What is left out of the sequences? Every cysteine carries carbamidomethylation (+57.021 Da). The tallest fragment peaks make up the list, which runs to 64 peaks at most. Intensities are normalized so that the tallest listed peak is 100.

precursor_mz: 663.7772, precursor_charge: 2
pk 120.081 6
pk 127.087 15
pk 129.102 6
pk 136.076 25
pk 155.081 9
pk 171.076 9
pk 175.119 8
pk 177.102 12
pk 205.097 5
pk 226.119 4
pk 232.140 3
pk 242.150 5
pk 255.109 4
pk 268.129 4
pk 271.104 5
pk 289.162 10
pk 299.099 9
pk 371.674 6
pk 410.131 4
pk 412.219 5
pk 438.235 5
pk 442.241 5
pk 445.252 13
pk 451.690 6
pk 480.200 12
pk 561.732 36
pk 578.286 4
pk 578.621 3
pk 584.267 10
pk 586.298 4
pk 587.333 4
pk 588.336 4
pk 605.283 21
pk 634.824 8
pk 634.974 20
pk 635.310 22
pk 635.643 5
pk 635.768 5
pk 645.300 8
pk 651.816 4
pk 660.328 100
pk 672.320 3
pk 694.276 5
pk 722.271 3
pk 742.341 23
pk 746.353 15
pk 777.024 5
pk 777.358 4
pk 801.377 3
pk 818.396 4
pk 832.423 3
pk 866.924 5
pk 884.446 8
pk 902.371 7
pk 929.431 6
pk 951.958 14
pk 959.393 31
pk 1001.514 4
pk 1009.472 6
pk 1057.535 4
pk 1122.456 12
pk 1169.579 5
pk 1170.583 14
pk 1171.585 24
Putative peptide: GFYGCHCGVGGR
Estimated probability: 99%
Other contenders: n/a
PTMs: only the fixed ones | Monoisotopic mass: 1325.5394 Da | Error: +0.4 ppm | Explained intensity: 37% | Bonds covered: 9 of 11 | Measured neutral mass: 1325.540 Da | Termini: one end was not made by the enzyme | Order not fixed by the main ion series: G1-F2, G8-V9
Peak identities: 120.081 = imm(F); 136.076 = imm(Y); 175.119 = y1; 177.102 = a2; 205.097 = b2; 232.140 = y2; 289.162 = y3; 371.674 = y7(2+); 445.252 = y5; 451.690 = y8(2+); 480.200 = y9(2+); 561.732 = y10(2+); 605.283 = y6; 694.276 = a6; 722.271 = b6; 742.341 = y7; 902.371 = y8; 959.393 = y9; 1122.456 = y10

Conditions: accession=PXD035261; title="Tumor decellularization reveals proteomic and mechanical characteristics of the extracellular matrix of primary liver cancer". Derived from Homo sapiens. Digestion was done with trypsin. Acquisition details: instrument Orbitrap Fusion Lumos, fragmentation HCD.